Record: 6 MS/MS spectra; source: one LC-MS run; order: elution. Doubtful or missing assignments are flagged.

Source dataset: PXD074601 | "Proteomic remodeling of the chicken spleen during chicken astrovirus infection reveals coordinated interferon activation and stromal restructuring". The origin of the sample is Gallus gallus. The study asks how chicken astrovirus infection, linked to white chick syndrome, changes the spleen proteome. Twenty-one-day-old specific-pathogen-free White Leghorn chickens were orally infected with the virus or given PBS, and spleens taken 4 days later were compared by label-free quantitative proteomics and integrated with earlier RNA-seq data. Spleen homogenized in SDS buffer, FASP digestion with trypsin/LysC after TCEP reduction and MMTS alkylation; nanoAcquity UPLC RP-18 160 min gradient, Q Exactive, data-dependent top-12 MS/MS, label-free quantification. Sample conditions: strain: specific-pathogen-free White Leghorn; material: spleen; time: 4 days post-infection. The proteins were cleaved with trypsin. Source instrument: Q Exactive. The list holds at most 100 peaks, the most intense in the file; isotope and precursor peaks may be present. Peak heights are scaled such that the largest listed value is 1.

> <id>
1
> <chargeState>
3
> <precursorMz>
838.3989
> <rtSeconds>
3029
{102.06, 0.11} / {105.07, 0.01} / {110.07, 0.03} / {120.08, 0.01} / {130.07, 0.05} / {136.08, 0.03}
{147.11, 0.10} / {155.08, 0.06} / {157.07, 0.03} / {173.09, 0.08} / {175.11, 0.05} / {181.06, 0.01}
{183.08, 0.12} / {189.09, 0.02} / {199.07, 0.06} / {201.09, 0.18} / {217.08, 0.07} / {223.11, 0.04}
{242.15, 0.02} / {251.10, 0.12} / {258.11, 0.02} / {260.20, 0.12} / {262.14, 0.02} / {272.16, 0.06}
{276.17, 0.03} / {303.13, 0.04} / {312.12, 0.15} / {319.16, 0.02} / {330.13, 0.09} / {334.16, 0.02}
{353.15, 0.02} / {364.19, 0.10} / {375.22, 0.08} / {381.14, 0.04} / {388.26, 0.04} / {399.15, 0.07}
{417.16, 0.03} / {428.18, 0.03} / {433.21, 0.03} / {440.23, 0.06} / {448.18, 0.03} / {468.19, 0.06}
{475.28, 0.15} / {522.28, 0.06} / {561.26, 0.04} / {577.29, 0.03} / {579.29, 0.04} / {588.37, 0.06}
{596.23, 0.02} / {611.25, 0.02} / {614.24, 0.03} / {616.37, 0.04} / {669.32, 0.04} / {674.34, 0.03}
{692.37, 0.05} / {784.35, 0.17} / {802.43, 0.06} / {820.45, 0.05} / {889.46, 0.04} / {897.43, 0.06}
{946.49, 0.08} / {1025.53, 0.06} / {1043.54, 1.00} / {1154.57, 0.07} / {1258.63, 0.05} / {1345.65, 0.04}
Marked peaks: none
Sequence: no reliable match

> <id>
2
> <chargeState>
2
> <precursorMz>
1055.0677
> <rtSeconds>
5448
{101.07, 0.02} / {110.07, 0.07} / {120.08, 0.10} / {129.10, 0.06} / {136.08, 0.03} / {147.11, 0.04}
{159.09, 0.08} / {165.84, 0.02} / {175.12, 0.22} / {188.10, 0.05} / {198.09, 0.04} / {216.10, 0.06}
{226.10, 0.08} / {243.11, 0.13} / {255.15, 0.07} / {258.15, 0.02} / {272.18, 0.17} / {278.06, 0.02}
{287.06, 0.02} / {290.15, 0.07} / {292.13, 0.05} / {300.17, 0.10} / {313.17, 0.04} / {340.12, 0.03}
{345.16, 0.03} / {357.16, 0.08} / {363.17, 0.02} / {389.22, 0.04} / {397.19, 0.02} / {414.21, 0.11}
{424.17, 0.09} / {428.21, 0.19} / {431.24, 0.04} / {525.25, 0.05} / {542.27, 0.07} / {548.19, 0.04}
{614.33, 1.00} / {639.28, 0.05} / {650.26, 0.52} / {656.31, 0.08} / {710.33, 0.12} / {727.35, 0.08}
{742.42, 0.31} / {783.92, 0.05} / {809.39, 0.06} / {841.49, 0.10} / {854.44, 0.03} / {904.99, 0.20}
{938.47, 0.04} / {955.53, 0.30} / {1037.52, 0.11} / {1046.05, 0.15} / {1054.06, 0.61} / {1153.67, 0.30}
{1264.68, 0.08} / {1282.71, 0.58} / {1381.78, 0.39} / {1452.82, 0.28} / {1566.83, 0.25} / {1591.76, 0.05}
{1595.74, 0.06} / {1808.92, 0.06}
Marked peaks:
175.12  y1+ +R
290.15  y2+ +D
389.22  y3+ +V
614.33  y5+ +PQ
742.42  y6+ +K
841.49  y7+ +V
955.53  y8+ +N
1153.67  y10+ +VV
1282.71  y11+ +E
1381.78  y12+ +V
1452.82  y13+ +A
904.99  y16++ +NQN
300.17  b2+ +WL
414.21  b3+ +N
542.27  b4+ +Q
727.35  b6+ +NA
397.19  b3-NH3+
525.25  b4-NH3+
710.33  b6-NH3+
809.39  b7-NH3+
272.18  a2+
1046.05  precursor-NH3++
243.11  int NQ
101.07  Q immonium
159.09  W immonium
Sequence: WLNQNAVEVVNVKPQVDR at M+1 (0.99)
From protein: adenosylhomocysteinase (AHCY, A0A8V0ZZJ0)

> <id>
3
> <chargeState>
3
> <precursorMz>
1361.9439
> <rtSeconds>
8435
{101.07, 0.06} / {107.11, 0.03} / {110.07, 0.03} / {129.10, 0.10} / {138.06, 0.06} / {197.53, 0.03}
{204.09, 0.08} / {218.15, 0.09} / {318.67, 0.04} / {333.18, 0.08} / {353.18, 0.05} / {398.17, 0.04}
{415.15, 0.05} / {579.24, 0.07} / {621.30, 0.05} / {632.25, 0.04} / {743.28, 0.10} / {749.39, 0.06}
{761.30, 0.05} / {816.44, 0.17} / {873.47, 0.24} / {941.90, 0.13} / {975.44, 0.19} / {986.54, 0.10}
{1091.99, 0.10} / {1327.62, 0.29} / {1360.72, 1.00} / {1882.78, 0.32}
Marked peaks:
218.15  y2+ +AK
333.18  y3+ +D
816.44  y8+
873.47  y9+ +G
986.54  y10+ +L
1882.78  y18+
941.90  y18++
579.24  b5+
975.44  b9+
1327.62  b13+
129.10  y1-H2O+
398.17  b4-H2O+
1091.99  b22-H2O++
415.15  int APPC[+45.9877]
101.07  Q immonium
Sequence: TGQEYKPGNPPSAPPC[+45.9877]ASSATLPSSVC[+45.9877]C[+45.9877]NNLGPSSLVDAK at M+1 (0.60)

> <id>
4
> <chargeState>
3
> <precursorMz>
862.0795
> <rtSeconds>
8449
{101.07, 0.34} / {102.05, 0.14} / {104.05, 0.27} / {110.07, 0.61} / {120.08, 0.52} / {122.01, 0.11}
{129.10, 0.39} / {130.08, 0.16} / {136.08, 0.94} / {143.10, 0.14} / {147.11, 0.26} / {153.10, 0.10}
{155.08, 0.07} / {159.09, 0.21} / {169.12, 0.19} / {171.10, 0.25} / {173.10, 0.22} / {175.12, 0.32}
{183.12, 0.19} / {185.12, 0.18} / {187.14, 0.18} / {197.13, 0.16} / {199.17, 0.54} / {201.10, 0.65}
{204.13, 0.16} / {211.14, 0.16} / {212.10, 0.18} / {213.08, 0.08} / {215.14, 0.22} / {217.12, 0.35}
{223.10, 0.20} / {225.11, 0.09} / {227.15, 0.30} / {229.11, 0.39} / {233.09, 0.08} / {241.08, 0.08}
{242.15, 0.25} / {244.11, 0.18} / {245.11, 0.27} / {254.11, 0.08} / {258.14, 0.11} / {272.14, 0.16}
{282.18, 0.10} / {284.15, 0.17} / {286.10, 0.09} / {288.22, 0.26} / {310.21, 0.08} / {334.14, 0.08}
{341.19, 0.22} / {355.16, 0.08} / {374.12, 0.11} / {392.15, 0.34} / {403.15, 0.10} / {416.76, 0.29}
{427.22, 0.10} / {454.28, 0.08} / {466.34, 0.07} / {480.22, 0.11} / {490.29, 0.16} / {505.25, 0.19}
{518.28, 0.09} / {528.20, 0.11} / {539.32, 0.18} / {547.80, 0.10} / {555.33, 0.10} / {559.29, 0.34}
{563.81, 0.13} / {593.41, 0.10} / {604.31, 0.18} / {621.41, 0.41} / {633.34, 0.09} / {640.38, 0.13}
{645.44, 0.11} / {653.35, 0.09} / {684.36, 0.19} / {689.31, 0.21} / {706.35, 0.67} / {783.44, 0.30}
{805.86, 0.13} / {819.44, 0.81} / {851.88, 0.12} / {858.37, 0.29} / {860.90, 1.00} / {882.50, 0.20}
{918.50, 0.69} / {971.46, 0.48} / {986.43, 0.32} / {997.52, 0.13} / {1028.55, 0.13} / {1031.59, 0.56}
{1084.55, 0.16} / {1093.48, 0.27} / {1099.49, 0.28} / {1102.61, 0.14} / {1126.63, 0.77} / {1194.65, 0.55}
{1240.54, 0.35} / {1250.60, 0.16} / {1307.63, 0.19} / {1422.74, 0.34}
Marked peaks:
147.11  y1+ +K
204.13  y2+ +G
341.19  y3+ +H
171.10  y3++
454.28  y4+ +L
555.33  y5+ +T
684.36  y6+ +E
783.44  y7+ +V
882.50  y8+ +V
1126.63  y10+ +PF
563.81  y10++
233.09  b2-H2O+
334.14  b3-H2O+
223.10  a2+
101.07  Q immonium
110.07  H immonium
120.08  F immonium
136.08  Y immonium
Sequence: YSTSGISELQNC[+45.9877]QPFVVETLHGK at M+1 (0.90)

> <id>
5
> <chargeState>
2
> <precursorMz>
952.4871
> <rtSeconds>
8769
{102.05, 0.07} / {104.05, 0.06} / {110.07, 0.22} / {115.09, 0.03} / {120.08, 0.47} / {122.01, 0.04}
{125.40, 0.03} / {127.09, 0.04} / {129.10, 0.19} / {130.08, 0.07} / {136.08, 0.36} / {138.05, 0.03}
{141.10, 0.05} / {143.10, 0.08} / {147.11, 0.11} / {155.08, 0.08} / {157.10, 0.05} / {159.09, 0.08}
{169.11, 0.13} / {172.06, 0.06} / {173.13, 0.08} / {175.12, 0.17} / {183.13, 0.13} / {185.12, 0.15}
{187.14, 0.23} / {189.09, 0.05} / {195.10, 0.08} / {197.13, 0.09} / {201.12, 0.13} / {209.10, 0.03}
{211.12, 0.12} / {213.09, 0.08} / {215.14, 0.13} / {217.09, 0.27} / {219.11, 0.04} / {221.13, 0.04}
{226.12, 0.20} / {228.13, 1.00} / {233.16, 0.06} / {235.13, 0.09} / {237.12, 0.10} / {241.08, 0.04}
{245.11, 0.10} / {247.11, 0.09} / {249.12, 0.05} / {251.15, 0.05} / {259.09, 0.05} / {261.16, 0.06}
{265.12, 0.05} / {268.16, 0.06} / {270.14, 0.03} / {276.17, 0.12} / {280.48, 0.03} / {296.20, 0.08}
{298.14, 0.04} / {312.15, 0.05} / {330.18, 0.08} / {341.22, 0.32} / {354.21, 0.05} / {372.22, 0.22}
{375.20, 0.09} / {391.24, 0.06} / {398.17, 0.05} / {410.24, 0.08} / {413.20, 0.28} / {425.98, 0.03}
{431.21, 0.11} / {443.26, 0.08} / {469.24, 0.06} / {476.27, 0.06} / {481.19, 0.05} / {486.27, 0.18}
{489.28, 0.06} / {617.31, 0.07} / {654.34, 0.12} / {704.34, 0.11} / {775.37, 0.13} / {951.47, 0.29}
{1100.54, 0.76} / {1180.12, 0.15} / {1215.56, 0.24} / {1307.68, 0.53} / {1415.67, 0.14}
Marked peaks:
147.11  y1+ +K
372.22  y3+ +PQ
486.27  y4+ +N
617.31  y5+ +M
704.34  y6+ +S
775.37  y7+ +A
1100.54  y10+ +PDI
1215.56  y11+ +D
1415.67  y13+ +SL
228.13  b2+ +LN
341.22  b3+ +L
354.21  y3-H2O+
469.24  y4-NH3+
375.20  int NLF
413.20  int SLDP
104.05  M immonium
120.08  F immonium
Sequence: LNLFSLDPDIASMNPQK at M+1 (0.99)

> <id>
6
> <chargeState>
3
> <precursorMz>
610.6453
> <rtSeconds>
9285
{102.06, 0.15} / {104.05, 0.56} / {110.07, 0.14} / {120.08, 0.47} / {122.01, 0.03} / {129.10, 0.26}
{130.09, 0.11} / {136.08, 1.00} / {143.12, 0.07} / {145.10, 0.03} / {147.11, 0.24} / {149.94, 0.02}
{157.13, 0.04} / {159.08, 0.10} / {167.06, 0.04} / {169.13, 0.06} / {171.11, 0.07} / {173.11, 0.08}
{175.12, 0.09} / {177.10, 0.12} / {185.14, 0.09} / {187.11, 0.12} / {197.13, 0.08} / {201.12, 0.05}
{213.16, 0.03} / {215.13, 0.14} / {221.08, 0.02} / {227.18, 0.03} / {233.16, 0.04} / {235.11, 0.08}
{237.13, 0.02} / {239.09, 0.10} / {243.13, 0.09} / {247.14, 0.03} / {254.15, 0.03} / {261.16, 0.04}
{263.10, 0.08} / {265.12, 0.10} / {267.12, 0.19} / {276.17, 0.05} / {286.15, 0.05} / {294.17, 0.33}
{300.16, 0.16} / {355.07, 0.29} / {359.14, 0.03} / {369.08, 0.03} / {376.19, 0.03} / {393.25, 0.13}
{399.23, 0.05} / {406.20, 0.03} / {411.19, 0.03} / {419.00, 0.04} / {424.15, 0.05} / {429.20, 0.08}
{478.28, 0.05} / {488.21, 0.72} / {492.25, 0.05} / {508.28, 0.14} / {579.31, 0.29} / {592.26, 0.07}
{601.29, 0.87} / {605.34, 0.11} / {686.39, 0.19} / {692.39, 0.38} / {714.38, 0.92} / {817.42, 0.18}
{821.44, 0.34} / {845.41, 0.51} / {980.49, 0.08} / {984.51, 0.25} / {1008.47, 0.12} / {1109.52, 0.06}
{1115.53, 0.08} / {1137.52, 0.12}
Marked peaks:
393.25  y3+ +VFK
197.13  y3++
508.28  y4+ +D
579.31  y5+ +A
692.39  y6+ +I
821.44  y7+ +E
984.51  y8+ +Y
1115.53  y9+ +M
488.21  b4+
601.29  b5+ +I
714.38  b6+ +I
845.41  b7+ +M
1008.47  b8+ +Y
1137.52  b9+ +E
129.10  y1-H2O+
130.09  y1-NH3+
276.17  y2-H2O+
686.39  a6+
980.49  a8+
1109.52  a9+
227.18  int II
243.13  int EI
247.14  int VF
300.16  int IAD
406.20  int YEI
424.15  int MYE
429.20  int EIAD
102.06  E immonium
104.05  M immonium
120.08  F immonium
136.08  Y immonium
Sequence: TRDDIIMYEIADVFK at M+1 (0.99)
From protein: SAMM50 sorting and assembly machinery component (SAMM50, E1C8A2)